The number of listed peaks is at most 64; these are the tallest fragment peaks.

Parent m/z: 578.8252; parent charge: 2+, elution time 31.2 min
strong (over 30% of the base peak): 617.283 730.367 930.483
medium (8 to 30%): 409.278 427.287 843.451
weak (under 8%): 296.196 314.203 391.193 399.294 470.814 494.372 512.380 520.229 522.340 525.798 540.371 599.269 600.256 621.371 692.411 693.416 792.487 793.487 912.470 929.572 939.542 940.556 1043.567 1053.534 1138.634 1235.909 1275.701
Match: LLSLIPEESR (almost certain)
Modified residues: none; Monoisotopic mass: 1155.6499 Da; Share of listed intensity explained: 88%; Bonds covered: 7 of 9; Observed mass: 1155.636 Da
Assigned peaks:
296.20	b3-H2O+
314.20	b3+
391.19	y3+
399.29	a4+
409.28	b4-H2O+
427.29	b4+
512.38	a5+
520.23	y4+
540.37	b5+
599.27	y5-H2O+
600.26	y5-NH3+
617.28	y5+
730.37	y6+
843.45	y7+
912.47	y8-H2O+
930.48	y8+
1043.57	y9+

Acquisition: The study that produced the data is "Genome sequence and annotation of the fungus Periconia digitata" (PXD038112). Species: Periconia digitata. The sample: strain: Y3 (CNCM I-4278); material: mycelium. Protease used: trypsin. The measurements were made on timsTOF Pro.